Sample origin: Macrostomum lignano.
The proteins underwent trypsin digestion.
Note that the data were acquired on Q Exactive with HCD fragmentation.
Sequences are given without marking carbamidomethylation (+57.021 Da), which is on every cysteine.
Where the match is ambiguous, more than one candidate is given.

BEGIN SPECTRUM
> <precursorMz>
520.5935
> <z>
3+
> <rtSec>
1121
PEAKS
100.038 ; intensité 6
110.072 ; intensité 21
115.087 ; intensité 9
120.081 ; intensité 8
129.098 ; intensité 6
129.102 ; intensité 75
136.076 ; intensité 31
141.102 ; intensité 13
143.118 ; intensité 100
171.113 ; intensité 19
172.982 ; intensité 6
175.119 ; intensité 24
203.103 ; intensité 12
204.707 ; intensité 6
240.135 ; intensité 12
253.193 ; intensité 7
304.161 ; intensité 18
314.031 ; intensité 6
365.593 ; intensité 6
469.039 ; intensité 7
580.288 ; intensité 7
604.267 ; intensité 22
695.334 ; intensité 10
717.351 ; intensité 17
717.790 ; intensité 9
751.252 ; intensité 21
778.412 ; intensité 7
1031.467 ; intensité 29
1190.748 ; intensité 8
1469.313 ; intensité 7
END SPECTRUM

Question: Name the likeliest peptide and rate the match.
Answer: AVTEKGQELGNEER
Probability correct: 0.99

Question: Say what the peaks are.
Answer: 143.118 is a2, 171.113 is b2, 175.119 is y1, 304.161 is y2, 580.288 is y10^2, 604.267 is y5, 695.334 is y12^2, 717.351 is y6, 1031.467 is y9

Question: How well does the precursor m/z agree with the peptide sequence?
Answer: The computed m/z is 520.5935; the error is therefore 0.0 ppm.

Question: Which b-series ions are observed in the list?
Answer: b2.

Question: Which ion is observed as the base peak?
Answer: For m/z 143.118, the assignment is a2: the first 2 residues (AV), charge 1+, minus CO.